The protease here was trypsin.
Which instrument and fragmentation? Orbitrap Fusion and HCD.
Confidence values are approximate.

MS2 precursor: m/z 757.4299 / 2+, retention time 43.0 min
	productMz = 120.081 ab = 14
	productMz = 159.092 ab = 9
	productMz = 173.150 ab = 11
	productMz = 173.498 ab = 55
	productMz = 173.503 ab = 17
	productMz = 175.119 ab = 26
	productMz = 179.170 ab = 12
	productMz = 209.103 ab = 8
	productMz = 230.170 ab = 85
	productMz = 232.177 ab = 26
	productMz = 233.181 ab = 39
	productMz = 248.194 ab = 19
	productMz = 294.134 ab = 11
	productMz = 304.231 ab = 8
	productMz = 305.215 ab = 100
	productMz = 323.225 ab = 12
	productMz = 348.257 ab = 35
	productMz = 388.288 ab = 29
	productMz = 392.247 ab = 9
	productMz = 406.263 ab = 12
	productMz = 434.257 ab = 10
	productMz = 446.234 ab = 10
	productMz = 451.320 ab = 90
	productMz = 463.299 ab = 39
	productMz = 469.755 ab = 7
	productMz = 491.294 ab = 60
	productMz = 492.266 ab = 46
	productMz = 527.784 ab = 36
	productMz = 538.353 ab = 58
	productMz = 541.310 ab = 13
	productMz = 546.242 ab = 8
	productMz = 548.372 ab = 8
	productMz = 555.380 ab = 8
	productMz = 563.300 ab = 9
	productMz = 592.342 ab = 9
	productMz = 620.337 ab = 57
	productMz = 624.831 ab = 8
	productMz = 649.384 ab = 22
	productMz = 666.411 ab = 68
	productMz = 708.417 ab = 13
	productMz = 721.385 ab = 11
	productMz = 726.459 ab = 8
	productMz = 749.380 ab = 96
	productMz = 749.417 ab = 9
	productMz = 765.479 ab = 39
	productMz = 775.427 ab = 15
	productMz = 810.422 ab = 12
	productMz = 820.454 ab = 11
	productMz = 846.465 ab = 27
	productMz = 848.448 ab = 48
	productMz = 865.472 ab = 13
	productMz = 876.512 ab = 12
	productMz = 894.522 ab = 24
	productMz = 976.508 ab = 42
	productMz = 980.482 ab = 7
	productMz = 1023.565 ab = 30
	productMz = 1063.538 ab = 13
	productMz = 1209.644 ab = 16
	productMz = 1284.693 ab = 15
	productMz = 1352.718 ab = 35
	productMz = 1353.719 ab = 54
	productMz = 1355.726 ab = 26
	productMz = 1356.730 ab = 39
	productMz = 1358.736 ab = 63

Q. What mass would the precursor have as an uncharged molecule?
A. The neutral mass is 1512.845 Da, from (m/z − 1.00728) × 2.

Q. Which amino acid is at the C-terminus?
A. K, lysine.

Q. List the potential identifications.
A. [TMTpro]-WEEVQSK[TMTpro] (secure, 99%)

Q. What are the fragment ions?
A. immonium W = 159.092, whole tag = 305.215, y1 = 451.320, a1 = 463.299, b1 = 491.294, y2 = 538.353, a2 = 592.342, b2 = 620.337, y3-NH3 = 649.384, y3 = 666.411, a3 = 721.385, b3 = 749.380, y4 = 765.479, a4 = 820.454, b4 = 848.448, y5-H2O = 876.512, y5 = 894.522, b5 = 976.508, y6 = 1023.565, b6 = 1063.538

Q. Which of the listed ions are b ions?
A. b1, b2, b3, b4, b5 and b6.

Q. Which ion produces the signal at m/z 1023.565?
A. Ion y6 is the peak at m/z 1023.565: the last 6 residues (EEVQSK), charge 1+.

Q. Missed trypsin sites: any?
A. No, none.